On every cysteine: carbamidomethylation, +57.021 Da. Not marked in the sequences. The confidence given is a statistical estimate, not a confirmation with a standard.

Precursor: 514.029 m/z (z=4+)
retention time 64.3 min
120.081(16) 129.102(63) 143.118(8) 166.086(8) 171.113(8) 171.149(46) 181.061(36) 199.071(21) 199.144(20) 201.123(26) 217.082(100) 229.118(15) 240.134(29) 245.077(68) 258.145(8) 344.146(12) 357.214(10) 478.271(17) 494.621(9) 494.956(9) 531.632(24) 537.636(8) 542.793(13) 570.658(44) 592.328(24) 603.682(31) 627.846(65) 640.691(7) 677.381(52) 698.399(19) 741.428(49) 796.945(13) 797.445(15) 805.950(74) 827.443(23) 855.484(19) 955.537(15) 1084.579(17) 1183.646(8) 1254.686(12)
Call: DEVVEKVAVEKEKRTFF [firm, 99%]
Explained intensity: 86% | Cleavages seen: 12 of 16 | Source protein: Kinesin-like protein KIF20B isoform X1 (LOC113499871, A0A7E5W7P1) | Position in protein: 1069-1085 | Protein's organism: Trichoplusia ni
Explained peaks: 120.081 [Imm-F], 143.118 [int(VA-CO)], 166.086 [y1], 171.113 [int(VA)], 171.149 [int(VV-CO)], 199.144 [int(VV)], 201.123 [int(EV-CO)], 217.082 [a2], 229.118 [int(EV)], 240.134 [int(EK-H2O)], 245.077 [b2], 258.145 [int(EK)], 344.146 [b3], 357.214 [int(VEK)], 478.271 [y7++], 494.621 [y12+++], 494.956 [y12+++ 13C], 537.636 [y13+++], 542.793 [y8++], 570.658 [y14+++], 592.328 [y9++], 603.682 [y15+++], 627.846 [y10++], 677.381 [y11++], 698.399 [y5], 741.428 [y12++], 796.945 [y13-H2O++], 797.445 [y13-H2O++ 13C], 805.950 [y13++], 827.443 [y6], 855.484 [y14++], 955.537 [y7], 1084.579 [y8], 1183.646 [y9], 1254.686 [y10]

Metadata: The sample comes from Trichoplusia ni. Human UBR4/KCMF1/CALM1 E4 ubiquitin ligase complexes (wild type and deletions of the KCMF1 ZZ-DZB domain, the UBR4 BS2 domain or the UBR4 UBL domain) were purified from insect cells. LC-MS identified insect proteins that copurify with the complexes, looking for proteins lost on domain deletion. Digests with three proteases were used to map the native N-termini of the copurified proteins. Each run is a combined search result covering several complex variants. Recorded for this sample: strain: High Five cells; material: purified recombinant human UBR4/KCMF1/CALM1 complex with copurified insect proteins; extract: HisTrap affinity and size-exclusion purification. Protein digestion was performed with Asp-N. MS/MS on Orbitrap Exploris 480, fragmentation by HCD.